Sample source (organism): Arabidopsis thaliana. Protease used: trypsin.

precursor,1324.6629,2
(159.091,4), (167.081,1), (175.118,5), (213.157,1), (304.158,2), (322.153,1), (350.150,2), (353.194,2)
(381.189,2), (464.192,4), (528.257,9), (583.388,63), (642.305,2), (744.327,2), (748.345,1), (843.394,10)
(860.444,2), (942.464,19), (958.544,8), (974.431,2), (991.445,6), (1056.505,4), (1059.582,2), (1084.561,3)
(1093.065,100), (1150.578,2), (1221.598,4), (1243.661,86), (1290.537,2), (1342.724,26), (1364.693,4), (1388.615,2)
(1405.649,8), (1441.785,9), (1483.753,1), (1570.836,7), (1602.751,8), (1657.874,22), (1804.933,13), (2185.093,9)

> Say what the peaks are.
159.091: imm(W); 175.118: y1+; 213.157: LV internal; 322.153: a2+; 350.150: b2+; 381.189: PPW internal; 464.192: b3+; 528.257: PPWF internal; 583.388: y5+; 744.327: PPWFSE internal; 958.544: y8+; 974.431: b7-NH3+; 991.445: b7+; 1059.582: y9+; 1084.561: y19-NH3++; 1093.065: y19++; 1243.661: y11+; 1342.724: y12+; 1388.615: b11-NH3+; 1405.649: b11+; 1441.785: y13+; 1570.836: y14+; 1657.874: y15+; 1804.933: y16+; 2185.093: y19+

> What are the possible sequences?
- WYNPPWFSEVVPSTPYDPLVVR (confidence 0.99)

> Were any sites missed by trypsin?
Count: 0.

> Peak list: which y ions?
y1, y5, y8, y9, y11, y12, y13, y14, y15, y16 and y19.